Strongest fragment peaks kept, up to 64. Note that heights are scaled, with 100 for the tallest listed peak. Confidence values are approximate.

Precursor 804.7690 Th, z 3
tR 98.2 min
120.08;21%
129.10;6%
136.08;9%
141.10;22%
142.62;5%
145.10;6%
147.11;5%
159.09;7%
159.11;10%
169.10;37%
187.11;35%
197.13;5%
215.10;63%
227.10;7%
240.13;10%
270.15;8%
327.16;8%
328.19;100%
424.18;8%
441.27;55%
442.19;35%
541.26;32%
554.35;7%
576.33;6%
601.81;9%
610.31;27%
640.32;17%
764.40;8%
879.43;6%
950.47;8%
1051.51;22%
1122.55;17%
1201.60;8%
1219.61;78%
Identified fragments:
  147.11 y1
  576.33 y5
  764.40 y7
  879.43 y8
  950.47 y9
  1051.51 y10
  1122.55 y11
  1219.61 y12
  610.31 y12(2+)
  215.10 b2
  328.19 b3
  441.27 b4
  554.35 b5
  129.10 y1-H2O
  1201.60 y12-H2O
  601.81 y12-NH3(2+)
  187.11 a2
  141.10 int. PA-CO
  169.10 int. PA
  197.13 int. VP
  240.13 int. PAA
  270.15 int. PAT
  327.16 int. PAAS
  442.19 int. PAASD
Possible sequences:
- DVLLLPAASDVVPATADTSSQLTK (almost certain)
Modified residues: none
Precursor mass error: +2.3 ppm
Intensity explained: 83%
Measured neutral mass: 2411.285 Da
Specificity: one end was not made by the enzyme
Order not shown by the fragments: D1-V2, P6-V12, T18-S19, S20-T23

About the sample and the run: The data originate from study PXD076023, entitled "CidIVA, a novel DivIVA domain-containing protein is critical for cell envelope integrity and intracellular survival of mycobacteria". Sample details: organism: Mycobacterium smegmatis; material: cell lysate immunoprecipitate; treatment: anti-FLAG pull-down; time: 12 h growth. The protein sample was treated with trypsin for digestion. Instrument: orbitrap (fragmentation by HCD).